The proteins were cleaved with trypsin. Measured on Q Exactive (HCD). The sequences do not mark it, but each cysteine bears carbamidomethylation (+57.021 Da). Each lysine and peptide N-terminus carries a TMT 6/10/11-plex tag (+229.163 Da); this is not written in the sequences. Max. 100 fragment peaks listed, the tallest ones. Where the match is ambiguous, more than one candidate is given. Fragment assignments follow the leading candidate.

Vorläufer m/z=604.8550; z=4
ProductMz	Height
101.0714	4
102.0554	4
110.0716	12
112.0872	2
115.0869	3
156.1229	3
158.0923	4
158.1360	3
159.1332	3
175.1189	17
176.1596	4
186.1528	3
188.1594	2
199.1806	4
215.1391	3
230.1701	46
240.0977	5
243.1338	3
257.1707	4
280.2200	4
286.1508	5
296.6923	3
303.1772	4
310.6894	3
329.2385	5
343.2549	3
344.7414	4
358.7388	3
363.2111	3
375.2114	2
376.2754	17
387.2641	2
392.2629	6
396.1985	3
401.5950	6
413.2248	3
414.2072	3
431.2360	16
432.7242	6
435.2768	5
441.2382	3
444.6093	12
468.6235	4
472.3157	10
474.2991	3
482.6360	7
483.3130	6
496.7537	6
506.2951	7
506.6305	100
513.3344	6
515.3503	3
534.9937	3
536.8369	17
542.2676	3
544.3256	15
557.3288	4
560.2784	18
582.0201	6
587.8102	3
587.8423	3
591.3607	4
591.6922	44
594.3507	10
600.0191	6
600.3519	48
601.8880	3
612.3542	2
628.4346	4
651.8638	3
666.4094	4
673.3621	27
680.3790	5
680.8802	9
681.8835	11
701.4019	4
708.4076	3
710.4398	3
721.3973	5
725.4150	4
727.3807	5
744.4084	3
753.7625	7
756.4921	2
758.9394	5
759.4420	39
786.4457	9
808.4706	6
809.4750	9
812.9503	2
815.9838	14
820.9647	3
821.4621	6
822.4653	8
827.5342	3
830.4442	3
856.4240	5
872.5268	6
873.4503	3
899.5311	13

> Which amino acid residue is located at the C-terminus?
R, arginine.

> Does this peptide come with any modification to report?
No, none.

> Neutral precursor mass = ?
It is 2415.391 Da, since (m/z − 1.00728) × 4 gives that value.

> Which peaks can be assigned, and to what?
101.0714	imm. Q
102.0554	imm. E
112.0872	imm. R-NH3
158.0923	y1-NH3
175.1189	y1
215.1391	internal-LE-CO
230.1701	cleaved tag
243.1338	internal-LE
286.1508	y2-NH3
303.1772	y2
358.7388	b2++
401.5950	b4+++
413.2248	y3-H2O
414.2072	y3-NH3
431.2360	y3
444.6093	b5+++
506.6305	b7+++
542.2676	y4-H2O
544.3256	b8+++
560.2784	y4
582.0201	b9+++
600.3519	prec-H2O++++
601.8880	b4++
666.4094	b5++
673.3621	y5
759.4420	b7++
786.4457	y6
815.9838	b8++
872.5268	b9++
899.5311	y7

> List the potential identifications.
KEKEEADLLLEQQR, 99%

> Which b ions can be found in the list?
b2, b4, b5, b7, b8 and b9.

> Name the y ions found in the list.
y1, y2, y3, y4, y5, y6 and y7.